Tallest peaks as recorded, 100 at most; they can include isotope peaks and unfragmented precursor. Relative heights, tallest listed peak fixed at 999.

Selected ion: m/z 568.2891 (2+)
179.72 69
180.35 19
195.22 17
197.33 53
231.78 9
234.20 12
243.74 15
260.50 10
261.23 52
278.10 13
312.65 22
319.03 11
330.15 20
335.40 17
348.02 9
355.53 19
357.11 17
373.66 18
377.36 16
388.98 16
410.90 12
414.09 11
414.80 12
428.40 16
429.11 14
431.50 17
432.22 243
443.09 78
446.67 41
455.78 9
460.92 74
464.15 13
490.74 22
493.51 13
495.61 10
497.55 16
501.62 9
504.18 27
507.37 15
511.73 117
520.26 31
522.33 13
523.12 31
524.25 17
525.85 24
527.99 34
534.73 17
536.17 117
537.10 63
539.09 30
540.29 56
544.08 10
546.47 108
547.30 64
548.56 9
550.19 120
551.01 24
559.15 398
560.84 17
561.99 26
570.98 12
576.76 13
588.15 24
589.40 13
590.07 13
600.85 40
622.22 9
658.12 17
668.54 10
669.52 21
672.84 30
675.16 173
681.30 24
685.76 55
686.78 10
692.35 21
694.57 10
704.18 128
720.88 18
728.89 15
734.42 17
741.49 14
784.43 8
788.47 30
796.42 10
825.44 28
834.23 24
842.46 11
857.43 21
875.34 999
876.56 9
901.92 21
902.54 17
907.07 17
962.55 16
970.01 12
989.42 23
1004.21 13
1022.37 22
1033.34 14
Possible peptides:
#1 IM[+15.9949]SIQDPTSK (0.99)
Modifications: oxidation on M2; Chemical formula: C47H82N12O18S; Theoretical neutral mass: 1134.5591 Da; Error: +4.0 ppm; Observed mass: 1134.564 Da
Assignments:
ion	m/z
b2	261.23
b3-H2O	330.15
y4	432.22
b4-H2O	443.09
y9(2+)	511.73
precursor-H2O(2+)	559.15
y6	675.16
b6	704.18
y7	788.47
y8-H2O	857.43
y8	875.34
b9	989.42
y9	1022.37

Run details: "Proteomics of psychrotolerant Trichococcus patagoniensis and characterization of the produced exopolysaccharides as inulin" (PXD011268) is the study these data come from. Species sampled: Trichococcus patagoniensis. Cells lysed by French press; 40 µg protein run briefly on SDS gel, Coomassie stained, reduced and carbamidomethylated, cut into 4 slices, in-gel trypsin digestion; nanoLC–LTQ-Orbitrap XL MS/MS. Recorded for this sample: strain: DSM 18806T; material: cells; treatment: growth at 30 °C; extract: French press lysate, in-gel tryptic digest; fraction: gel slice c. The sample was digested using trypsin. Dissociation method: CID. Fragment m/z values are accurate only to about 0.5.